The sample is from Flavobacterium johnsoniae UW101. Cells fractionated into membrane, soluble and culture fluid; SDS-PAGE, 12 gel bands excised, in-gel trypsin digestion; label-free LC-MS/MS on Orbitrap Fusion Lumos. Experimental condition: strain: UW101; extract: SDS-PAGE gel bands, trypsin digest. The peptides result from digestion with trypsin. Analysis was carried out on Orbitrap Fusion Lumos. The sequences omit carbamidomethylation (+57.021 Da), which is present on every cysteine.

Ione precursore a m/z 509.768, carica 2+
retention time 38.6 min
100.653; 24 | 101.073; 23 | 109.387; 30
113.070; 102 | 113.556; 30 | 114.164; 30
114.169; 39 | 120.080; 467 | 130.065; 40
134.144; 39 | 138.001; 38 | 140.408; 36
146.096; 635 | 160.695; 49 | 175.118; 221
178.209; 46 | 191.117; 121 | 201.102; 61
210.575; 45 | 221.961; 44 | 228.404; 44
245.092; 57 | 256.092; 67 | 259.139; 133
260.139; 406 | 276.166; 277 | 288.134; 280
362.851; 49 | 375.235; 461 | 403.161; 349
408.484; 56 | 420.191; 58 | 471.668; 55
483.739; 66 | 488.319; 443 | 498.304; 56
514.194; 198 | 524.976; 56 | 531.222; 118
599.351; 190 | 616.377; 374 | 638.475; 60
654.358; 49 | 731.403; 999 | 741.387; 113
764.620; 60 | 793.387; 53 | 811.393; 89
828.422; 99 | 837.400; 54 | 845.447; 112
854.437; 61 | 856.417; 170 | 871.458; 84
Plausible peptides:
1. (+26.02)-FNDQLVTR, 90%
Monoisotopic mass: 1017.5243 Da
Share of listed intensity explained: 73%
Bonds covered: 7 of 7
From protein: Small ribosomal subunit protein uS7 (rpsG, A5FMY4)
Residues: 17-24
Organism: Flavobacterium johnsoniae
Observed mass: 1017.521 Da
Residues the ladder does not order: none
Explained peaks:
100.653; 24 none | 101.073; 23 none | 109.387; 30 none
113.070; 102 none | 113.556; 30 none | 114.164; 30 none
114.169; 39 none | 120.080; 467 Imm-F | 130.065; 40 none
134.144; 39 none | 138.001; 38 none | 140.408; 36 none
146.096; 635 a1 | 160.695; 49 none | 175.118; 221 y1
178.209; 46 none | 191.117; 121 none | 201.102; 61 none
210.575; 45 none | 221.961; 44 none | 228.404; 44 none
245.092; 57 none | 256.092; 67 none | 259.139; 133 y2-NH3
260.139; 406 a2 | 276.166; 277 y2 | 288.134; 280 b2
362.851; 49 none | 375.235; 461 y3 | 403.161; 349 b3
408.484; 56 none | 420.191; 58 none | 471.668; 55 none
483.739; 66 none | 488.319; 443 y4 | 498.304; 56 none
514.194; 198 b4-NH3 | 524.976; 56 none | 531.222; 118 b4
599.351; 190 y5-NH3 | 616.377; 374 y5 | 638.475; 60 none
654.358; 49 none | 731.403; 999 y6 | 741.387; 113 none
764.620; 60 none | 793.387; 53 none | 811.393; 89 none
828.422; 99 y7-NH3 | 837.400; 54 none | 845.447; 112 y7
854.437; 61 none | 856.417; 170 none | 871.458; 84 none